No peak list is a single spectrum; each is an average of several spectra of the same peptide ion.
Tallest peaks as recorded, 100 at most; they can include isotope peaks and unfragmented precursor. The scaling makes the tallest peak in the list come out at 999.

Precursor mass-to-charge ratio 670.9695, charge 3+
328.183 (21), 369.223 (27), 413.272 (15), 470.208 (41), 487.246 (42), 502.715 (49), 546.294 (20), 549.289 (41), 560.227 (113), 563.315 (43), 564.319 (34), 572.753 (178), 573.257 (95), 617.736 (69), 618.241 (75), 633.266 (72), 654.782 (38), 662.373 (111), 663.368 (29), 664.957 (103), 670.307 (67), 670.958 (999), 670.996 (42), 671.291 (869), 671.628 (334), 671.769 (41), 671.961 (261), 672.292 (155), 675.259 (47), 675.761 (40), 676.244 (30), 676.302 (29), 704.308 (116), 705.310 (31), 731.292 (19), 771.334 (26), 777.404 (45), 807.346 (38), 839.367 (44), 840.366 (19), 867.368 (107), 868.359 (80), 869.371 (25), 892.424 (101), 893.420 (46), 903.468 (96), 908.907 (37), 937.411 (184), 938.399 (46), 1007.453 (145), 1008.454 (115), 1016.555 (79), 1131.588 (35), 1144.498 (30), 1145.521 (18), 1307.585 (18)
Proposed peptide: HGGFAYAYHDDDLSLSSR
Probability correct: 99%
Also possible: none
Chemical formula: C88H123N25O30; Intensity explained: 84%
Fragment matches:
670.958: precursor+++
671.291: precursor+++ M+1
671.628: precursor+++ M+2
671.961: precursor+++ M+3
937.411: y17++
572.753: y10++
1007.453: y9
704.308: b7
1008.454: y9 M+1
560.227: b10++
662.373: y6
867.368: b8
664.957: precursor-H2O+++
892.424: y8
573.257: y10++ M+1
868.359: b8 M+1
618.241: b11++ M+1
633.266: b6
617.736: b11++
502.715: b9++
675.259: b12++
893.420: y8 M+1
777.404: y7
839.367: a8
549.289: y5
470.208: b5
675.761: b12++ M+1
908.907: y16++
705.310: b7 M+1
1144.498: y10
663.368: y6 M+1
676.302: a7
771.334: y13++
869.371: b8 M+2
840.366: a8 M+1
1307.585: y11

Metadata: The sample is from Zea mays. Fragmentation mode: CID.